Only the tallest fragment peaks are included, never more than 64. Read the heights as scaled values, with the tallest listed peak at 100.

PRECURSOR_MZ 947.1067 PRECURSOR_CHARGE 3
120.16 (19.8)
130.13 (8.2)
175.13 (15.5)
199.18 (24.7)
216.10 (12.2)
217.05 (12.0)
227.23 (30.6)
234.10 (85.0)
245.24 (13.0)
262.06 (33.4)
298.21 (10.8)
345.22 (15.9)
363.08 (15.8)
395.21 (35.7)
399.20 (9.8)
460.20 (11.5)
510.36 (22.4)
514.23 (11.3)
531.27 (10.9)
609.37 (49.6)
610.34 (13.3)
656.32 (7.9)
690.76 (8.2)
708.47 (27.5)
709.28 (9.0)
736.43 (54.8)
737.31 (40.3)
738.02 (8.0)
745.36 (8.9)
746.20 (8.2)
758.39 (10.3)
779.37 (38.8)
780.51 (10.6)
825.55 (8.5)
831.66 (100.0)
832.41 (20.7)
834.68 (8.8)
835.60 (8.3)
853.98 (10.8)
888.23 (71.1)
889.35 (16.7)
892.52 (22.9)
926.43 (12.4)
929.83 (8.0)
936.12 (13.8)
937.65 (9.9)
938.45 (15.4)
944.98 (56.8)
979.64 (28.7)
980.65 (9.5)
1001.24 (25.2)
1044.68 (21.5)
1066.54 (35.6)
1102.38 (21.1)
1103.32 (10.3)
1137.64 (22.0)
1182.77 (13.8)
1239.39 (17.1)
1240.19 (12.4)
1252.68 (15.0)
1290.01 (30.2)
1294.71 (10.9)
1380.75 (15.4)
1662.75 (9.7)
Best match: NFTNC[Carbamidomethyl]DSLLIGDQC[Carbamidomethyl]GAHTVPYIESK, 99%
Monoisotopic mass: 2838.2953 Da; Error: +1.1 ppm; Share of listed intensity explained: 42%; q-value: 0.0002; Observed mass: 2838.298 Da; Order not shown by the fragments: N1-F2, T3-C5, G11-D12, Q13-V19, P20-Y21, I22-E23, S24-K25
Fragment assignments:
120.16 Imm-F
130.13 y1-NH3
216.10 y2-H2O
234.10 y2
262.06 b2
345.22 b3-H2O or y3-H2O
363.08 y3 or b3
460.20 b4-NH3
736.43 y6
745.36 y13(2+)
831.66 y15(2+)
888.23 y16(2+)
1001.24 y18(2+)
1044.68 y19(2+)
1102.38 y20(2+)
1182.77 b21(2+)
1239.39 y22(2+) or b22(2+)
1290.01 y23(2+)
1294.71 b23-H2O(2+)

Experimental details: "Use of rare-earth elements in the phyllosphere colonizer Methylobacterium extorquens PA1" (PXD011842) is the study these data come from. Material from Methylorubrum extorquens PA1 was analysed. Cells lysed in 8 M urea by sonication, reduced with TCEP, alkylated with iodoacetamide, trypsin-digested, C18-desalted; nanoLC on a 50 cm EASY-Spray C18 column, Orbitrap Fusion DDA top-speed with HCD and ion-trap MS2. Experimental condition: strain: PA1; material: bacterial cells. Proteolytic enzyme: trypsin. Fragmentation was carried out by HCD, with Orbitrap Fusion as the instrument. Fragment m/z values are accurate only to about 0.5.